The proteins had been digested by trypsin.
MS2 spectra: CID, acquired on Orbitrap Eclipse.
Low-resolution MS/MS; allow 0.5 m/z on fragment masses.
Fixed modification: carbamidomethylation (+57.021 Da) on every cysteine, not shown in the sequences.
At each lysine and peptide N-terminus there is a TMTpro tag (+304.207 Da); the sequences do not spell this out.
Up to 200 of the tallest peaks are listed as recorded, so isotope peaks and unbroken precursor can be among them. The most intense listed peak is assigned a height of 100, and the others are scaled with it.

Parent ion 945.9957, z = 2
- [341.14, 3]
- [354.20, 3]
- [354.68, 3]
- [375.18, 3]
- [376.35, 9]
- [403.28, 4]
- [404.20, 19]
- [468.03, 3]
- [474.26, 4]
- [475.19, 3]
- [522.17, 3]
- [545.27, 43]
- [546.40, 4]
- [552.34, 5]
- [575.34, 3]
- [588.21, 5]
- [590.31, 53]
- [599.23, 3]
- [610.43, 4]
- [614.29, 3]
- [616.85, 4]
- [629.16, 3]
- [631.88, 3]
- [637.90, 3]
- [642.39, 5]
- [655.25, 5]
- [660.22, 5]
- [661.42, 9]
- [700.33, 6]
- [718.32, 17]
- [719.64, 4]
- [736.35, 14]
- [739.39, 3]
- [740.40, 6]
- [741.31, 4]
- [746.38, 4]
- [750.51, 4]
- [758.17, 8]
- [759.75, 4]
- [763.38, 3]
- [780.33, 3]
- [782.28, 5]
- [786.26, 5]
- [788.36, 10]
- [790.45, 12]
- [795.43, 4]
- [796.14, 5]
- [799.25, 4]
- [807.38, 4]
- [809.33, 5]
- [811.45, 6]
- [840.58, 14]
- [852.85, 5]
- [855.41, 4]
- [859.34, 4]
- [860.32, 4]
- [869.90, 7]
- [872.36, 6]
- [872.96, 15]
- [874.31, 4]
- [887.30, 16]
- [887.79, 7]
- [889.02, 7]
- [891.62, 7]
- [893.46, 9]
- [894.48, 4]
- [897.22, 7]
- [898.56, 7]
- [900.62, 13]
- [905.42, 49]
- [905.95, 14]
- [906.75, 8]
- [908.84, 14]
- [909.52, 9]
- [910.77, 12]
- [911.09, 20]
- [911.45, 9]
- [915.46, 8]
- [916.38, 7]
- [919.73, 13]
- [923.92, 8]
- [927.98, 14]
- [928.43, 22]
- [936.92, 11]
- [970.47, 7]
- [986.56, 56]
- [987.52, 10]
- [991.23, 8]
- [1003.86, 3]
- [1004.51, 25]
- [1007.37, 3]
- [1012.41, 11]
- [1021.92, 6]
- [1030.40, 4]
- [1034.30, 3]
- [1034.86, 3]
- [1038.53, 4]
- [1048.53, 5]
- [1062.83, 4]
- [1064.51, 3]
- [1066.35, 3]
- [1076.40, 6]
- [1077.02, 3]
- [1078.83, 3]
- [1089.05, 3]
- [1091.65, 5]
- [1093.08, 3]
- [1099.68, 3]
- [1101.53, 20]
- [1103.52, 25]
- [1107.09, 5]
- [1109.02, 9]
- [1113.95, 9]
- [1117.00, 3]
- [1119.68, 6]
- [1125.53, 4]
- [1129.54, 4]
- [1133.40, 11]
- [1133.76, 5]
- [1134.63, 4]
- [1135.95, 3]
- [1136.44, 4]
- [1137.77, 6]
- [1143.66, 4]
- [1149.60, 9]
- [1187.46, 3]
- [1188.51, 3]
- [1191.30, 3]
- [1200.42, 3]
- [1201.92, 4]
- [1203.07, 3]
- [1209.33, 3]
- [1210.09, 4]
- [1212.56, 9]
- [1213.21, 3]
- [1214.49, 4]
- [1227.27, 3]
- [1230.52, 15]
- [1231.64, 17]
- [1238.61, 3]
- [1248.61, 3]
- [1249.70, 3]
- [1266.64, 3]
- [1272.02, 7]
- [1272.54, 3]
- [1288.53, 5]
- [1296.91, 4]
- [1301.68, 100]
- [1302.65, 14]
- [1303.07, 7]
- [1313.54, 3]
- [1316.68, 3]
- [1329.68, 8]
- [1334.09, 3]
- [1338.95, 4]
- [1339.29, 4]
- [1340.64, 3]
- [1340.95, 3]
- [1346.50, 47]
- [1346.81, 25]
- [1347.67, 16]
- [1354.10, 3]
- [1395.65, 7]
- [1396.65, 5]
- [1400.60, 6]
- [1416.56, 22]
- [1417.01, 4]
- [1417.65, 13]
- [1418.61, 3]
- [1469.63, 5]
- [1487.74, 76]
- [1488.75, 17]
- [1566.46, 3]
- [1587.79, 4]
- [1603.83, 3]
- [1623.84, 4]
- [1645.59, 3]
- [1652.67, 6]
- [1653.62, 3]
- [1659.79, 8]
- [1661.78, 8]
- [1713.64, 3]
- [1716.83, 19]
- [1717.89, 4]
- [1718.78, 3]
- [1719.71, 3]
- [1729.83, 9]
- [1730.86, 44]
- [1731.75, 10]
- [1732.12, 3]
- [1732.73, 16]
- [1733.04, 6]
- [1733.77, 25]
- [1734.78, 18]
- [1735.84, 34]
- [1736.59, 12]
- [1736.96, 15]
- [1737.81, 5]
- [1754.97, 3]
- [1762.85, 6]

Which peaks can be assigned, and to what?
376.35: a1; 404.20: b1; 474.26: y3; 545.27: y4; 546.40: y4 M+1; 590.31: b3; 660.22: y5; 661.42: b4; 788.36: y6; 790.45: b5; 887.30: y7 or b6-H2O; 905.42: b6; 936.92: p-H2O++; 986.56: y8; 987.52: y8 M+1; 1004.51: b7; 1101.53: y9; 1103.52: b8; 1212.56: y10-H2O; 1230.52: y10; 1231.64: b9; 1301.68: y11; 1302.65: y11 M+1; 1329.68: b10-NH3; 1346.50: b10; 1416.56: y12; 1469.63: y13-H2O; 1487.74: y13; 1488.75: y13 M+1; 1603.83: b12; 1716.83: b13; 1717.89: b13 M+1

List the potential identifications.
VADAEDVVQDAWLR
Assignment confidence: almost certain

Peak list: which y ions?
y3, y4, y5, y6, y8, y9, y10, y11, y12 and y13.

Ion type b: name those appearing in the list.
b1, b3, b4, b5, b6, b7, b8, b9, b10, b12 and b13.

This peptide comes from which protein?
Putative ECF-sigma factor (KY5_0417c, A0A291Q1R2), residues 49 to 62.

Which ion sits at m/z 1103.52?
The signal at m/z 1103.52 is annotated b8: the first 8 residues (VADAEDVV), charge 1+.